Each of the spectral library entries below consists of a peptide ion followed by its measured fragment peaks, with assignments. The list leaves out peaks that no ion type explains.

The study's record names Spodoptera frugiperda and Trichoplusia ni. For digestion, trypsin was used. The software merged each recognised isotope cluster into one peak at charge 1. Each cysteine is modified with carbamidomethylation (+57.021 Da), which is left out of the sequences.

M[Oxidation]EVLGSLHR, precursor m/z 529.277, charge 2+
[
175.119(327) "y1"
249.092(90) "a2"
277.086(343) "b2"
312.154(92) "b3-64"
376.154(441) "b3"
497.281(68) "precursor-64(2+)"
569.313(929) "y5"
682.402(999) "y6"
781.475(686) "y7"
]
Certainty: confident

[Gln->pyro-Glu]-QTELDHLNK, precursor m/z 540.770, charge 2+
[
129.102(307) "y1-18"
130.087(66) "y1-17"
147.113(201) "y1"
213.087(68) "b2"
261.156(256) "y2"
342.133(63) "b3"
366.177(58) "int LDH"
370.208(78) "y6(2+)"
374.241(68) "y3"
511.298(96) "y4"
626.327(291) "y5"
679.303(114) "a6"
707.298(187) "b6"
739.406(88) "y6"
820.384(154) "b7"
934.428(79) "b8"
1080.528(999) "precursor"
]
Certainty: confident

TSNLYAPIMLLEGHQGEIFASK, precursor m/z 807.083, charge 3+
[
120.081(58) "immonium F"
129.102(54) "y1-18"
136.076(180) "immonium Y"
147.114(46) "y1"
161.092(75) "a2"
183.149(154) "int PI-28"
189.087(56) "b2"
200.140(177) "int NL-28"
202.084(56) "int SN"
211.144(230) "int PI"
228.135(68) "int NL"
234.144(146) "y2"
282.182(50) "int API"
285.120(74) "b3-18"
303.130(337) "b3"
305.182(70) "y3"
332.160(54) "int YAP"
342.187(165) "int PIM"
416.215(123) "b4"
452.251(110) "y4"
455.267(131) "int PIML"
751.389(56) "y7"
879.468(48) "y8"
920.992(114) "y17(2+)"
1016.519(116) "y9"
1073.539(444) "y10"
1202.576(515) "y11"
1315.670(588) "y12"
1428.760(156) "y13"
1559.799(243) "y14"
1769.922(999) "y16"
]
Certainty: confident

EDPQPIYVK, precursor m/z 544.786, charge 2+
[
129.102(57) "y1-18"
130.087(27) "y1-17"
147.113(126) "y1"
217.081(62) "a2"
227.066(80) "b2-18"
245.077(33) "b2"
246.181(36) "y2"
341.145(33) "int DPQ"
374.207(160) "int PIY"
409.244(132) "y3"
414.238(80) "y7-17(2+)"
473.276(65) "int PIYV"
522.328(28) "y4"
619.383(999) "y5"
730.417(86) "y6-17"
844.494(710) "y7"
]
Certainty: confident